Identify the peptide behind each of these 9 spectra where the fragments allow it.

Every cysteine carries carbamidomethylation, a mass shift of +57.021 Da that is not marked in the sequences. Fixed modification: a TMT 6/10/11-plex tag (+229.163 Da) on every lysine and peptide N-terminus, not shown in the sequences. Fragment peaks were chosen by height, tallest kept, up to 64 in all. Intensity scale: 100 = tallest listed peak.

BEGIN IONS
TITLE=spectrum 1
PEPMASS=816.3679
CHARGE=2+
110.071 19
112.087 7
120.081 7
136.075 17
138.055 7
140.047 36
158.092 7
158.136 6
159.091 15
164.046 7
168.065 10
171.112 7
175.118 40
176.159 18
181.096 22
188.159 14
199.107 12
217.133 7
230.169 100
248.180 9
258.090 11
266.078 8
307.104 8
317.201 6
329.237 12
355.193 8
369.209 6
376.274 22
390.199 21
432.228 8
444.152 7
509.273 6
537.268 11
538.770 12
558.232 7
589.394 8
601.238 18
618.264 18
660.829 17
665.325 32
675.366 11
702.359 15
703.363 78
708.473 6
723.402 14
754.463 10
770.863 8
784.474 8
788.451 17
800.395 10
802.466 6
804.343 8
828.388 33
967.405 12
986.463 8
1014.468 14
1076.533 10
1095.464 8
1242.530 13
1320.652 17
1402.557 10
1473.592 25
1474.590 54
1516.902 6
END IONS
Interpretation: CFQYWPCGER (highly likely, 95%)
Assignments: 112.087 = immonium R-NH3 | 120.081 = immonium F | 136.075 = immonium Y | 158.092 = y1-NH3 | 159.091 = immonium W | 175.118 = y1 | 230.169 = cleaved tag | 390.199 = b1 | 444.152 = internal-PCGE | 509.273 = a2 | 537.268 = b2 | 601.238 = y5-NH3 | 618.264 = y5 | 665.325 = b3 | 800.395 = a4 | 804.343 = y6 | 828.388 = b4 | 967.405 = y7 | 1014.468 = b5 | 1095.464 = y8 | 1242.530 = y9

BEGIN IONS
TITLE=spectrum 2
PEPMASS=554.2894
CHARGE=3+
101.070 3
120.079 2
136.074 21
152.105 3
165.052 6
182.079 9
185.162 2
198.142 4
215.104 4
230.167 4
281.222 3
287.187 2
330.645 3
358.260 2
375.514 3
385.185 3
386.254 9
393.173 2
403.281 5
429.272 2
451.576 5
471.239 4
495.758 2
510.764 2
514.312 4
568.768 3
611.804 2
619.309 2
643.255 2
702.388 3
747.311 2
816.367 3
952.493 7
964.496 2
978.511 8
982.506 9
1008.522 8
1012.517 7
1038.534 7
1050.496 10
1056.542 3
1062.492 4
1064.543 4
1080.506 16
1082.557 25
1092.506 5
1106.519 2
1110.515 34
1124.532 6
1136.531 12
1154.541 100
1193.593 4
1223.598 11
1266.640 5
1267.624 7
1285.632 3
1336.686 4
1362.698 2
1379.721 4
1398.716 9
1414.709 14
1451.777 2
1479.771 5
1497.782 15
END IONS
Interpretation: unidentified

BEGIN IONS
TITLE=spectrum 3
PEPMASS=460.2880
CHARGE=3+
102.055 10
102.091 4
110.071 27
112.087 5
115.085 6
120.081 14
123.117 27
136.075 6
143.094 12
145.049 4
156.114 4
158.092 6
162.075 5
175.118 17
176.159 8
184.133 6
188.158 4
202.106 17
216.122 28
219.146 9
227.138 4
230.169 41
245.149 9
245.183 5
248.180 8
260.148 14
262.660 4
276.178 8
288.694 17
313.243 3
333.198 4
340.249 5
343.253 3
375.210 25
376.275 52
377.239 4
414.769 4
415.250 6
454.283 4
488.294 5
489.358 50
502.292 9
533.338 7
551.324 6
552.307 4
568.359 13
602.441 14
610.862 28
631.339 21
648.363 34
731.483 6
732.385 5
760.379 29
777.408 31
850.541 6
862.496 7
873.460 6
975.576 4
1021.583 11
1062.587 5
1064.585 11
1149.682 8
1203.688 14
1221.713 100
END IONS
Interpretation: FRDEILK (highly likely, 95%)
Assignments: 102.055 = immonium E | 112.087 = immonium R-NH3 | 120.081 = immonium F | 230.169 = cleaved tag | 245.183 = y2++ | 376.275 = y1 | 377.239 = b1 | 415.250 = y5-NH3++ | 454.283 = parent-H2O+++ | 489.358 = y2 | 502.292 = b6++ | 533.338 = b2 | 602.441 = y3 | 631.339 = b3-NH3 | 648.363 = b3 | 731.483 = y4 | 760.379 = b4-NH3 | 777.408 = b4 | 873.460 = b5-NH3

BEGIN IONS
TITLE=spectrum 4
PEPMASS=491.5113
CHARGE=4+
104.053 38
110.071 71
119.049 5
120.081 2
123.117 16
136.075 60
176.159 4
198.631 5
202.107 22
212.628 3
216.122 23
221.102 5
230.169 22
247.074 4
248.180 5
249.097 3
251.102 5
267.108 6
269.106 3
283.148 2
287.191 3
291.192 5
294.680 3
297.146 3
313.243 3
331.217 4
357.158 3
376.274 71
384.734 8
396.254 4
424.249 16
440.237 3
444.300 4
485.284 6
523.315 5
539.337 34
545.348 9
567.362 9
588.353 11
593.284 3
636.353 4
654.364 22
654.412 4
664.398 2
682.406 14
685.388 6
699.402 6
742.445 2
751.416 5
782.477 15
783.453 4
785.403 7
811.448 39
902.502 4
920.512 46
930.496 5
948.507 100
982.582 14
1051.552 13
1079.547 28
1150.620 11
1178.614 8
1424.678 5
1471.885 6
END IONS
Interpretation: TLTHEHMVMDYK (almost certain, 99%)
Assignments: 104.053 = immonium M | 110.071 = immonium H | 136.075 = immonium Y | 230.169 = cleaved tag | 247.074 = internal-MD | 249.097 = internal-HE-H2O | 267.108 = internal-HE | 269.106 = internal-HM | 331.217 = b1 | 376.274 = y1 | 444.300 = b2 | 539.337 = y2 | 545.348 = b3 | 636.353 = y3-H2O | 654.364 = y3 | 654.412 = a4 | 664.398 = b4-H2O | 682.406 = b4 | 783.453 = a5 | 785.403 = y4 | 811.448 = b5 | 920.512 = a6 | 930.496 = b6-H2O | 948.507 = b6 | 1051.552 = a7 | 1079.547 = b7 | 1150.620 = a8 | 1178.614 = b8 | 1424.678 = b10

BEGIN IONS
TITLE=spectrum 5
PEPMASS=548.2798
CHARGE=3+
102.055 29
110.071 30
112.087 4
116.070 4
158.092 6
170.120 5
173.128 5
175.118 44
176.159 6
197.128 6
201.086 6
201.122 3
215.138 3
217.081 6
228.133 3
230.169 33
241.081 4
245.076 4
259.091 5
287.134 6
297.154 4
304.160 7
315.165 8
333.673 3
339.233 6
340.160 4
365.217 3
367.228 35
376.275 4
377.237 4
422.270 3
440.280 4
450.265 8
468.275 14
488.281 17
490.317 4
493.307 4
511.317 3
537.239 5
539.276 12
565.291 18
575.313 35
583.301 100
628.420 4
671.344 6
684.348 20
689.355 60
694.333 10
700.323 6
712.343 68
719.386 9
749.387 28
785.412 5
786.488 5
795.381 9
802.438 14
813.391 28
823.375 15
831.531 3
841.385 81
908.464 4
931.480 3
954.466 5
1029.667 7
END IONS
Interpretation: HTDEEINSLAER (almost certain, 99%)
Assignments: 102.055 = immonium E | 110.071 = immonium H | 112.087 = immonium R-NH3 | 158.092 = y1-NH3 | 173.128 = internal-SL-CO | 175.118 = y1 | 201.086 = internal-AE | 201.122 = internal-SL | 217.081 = internal-TD | 228.133 = internal-IN | 230.169 = cleaved tag | 241.081 = internal-EE-H2O | 245.076 = internal-DE | 259.091 = internal-EE | 287.134 = y2-NH3 | 297.154 = internal-INS-H2O | 304.160 = y2 | 315.165 = internal-INS | 339.233 = a1 | 367.228 = b1 | 440.280 = a2 | 450.265 = b2-H2O | 468.275 = b2 | 488.281 = y4 | 565.291 = b3-H2O | 575.313 = y5 | 583.301 = b3 | 671.344 = y6-H2O | 684.348 = a4 | 689.355 = y6 | 694.333 = b4-H2O | 712.343 = b4 | 785.412 = y7-NH3 | 802.438 = y7 | 813.391 = a5 | 823.375 = b5-H2O | 841.385 = b5 | 931.480 = y8 | 954.466 = b6

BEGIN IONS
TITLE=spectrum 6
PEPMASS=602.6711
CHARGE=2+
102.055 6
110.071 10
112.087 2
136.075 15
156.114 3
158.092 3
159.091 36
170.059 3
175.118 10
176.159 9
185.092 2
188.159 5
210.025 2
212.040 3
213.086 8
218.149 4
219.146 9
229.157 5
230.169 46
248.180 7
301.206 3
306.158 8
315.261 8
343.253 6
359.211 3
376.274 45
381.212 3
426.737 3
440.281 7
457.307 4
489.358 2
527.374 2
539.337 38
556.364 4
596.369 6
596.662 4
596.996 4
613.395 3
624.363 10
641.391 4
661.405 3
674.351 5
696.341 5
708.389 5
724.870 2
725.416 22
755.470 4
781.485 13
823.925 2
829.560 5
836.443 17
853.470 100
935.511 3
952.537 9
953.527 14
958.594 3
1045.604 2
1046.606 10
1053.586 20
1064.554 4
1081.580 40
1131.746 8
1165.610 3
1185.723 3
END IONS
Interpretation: unidentified

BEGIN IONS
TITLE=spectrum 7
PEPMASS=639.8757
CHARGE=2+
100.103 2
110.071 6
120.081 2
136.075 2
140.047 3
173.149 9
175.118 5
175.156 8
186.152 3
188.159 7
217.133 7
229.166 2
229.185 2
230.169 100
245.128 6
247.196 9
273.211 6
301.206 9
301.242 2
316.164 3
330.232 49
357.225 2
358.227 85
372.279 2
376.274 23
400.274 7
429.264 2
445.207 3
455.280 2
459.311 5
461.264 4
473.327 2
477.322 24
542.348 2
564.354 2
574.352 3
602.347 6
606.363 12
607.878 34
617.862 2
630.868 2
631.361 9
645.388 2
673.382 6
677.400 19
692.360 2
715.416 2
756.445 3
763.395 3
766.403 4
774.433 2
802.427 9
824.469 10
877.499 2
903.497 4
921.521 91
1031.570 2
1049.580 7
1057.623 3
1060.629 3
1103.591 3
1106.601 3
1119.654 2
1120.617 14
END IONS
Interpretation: QPFAETK (highly likely, 90%)
Assignments: 120.081 = immonium F | 217.133 = internal-PF-CO | 230.169 = cleaved tag | 245.128 = internal-PF | 316.164 = internal-PFA | 330.232 = a1 | 358.227 = b1 | 376.274 = y1 | 445.207 = internal-PFAE | 455.280 = b2 | 459.311 = y2-H2O | 461.264 = y6++ | 477.322 = y2 | 574.352 = a3 | 602.347 = b3 | 606.363 = y3 | 630.868 = parent-H2O++ | 631.361 = parent-NH3++ | 645.388 = a4 | 673.382 = b4 | 677.400 = y4 | 774.433 = a5 | 802.427 = b5 | 824.469 = y5 | 921.521 = y6

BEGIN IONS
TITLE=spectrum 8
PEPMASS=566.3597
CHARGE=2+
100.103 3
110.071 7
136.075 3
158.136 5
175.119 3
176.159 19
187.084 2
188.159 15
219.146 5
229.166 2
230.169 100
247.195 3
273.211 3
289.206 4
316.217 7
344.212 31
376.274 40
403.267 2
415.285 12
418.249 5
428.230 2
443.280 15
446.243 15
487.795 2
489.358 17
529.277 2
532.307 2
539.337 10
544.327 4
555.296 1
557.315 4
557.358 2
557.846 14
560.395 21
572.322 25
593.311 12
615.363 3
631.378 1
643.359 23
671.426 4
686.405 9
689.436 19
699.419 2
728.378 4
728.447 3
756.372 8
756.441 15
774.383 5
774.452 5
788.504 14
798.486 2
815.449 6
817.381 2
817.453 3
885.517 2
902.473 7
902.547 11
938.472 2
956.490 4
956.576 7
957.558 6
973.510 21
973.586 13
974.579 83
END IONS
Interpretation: unknown

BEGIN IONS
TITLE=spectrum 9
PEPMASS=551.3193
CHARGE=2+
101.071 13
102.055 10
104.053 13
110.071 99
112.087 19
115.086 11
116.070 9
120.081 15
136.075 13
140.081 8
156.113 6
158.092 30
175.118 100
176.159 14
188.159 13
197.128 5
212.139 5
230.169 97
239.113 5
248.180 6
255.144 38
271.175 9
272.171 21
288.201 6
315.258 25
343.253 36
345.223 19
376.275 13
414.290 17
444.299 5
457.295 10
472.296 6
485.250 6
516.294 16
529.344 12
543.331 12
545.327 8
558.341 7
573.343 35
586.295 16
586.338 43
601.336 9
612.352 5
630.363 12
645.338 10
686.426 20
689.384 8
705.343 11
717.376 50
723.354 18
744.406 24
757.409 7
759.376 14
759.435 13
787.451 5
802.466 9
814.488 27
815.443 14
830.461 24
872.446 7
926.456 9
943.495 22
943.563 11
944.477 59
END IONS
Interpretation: LNEMLPR (highly likely, 90%)
Assignments: 102.055 = immonium E | 104.053 = immonium M | 112.087 = immonium R-NH3 | 158.092 = y1-NH3 | 175.118 = y1 | 230.169 = cleaved tag | 255.144 = y2-NH3 | 272.171 = y2 | 315.258 = a1 | 343.253 = b1 | 457.295 = b2 | 516.294 = y4 | 558.341 = a3 | 586.338 = b3 | 645.338 = y5 | 689.384 = a4 | 717.376 = b4 | 759.376 = y6 | 802.466 = a5 | 830.461 = b5

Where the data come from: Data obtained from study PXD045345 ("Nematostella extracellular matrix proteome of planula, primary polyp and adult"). Sample from Nematostella vectensis. The digest was prepared with trypsin. The instrument used was Q Exactive.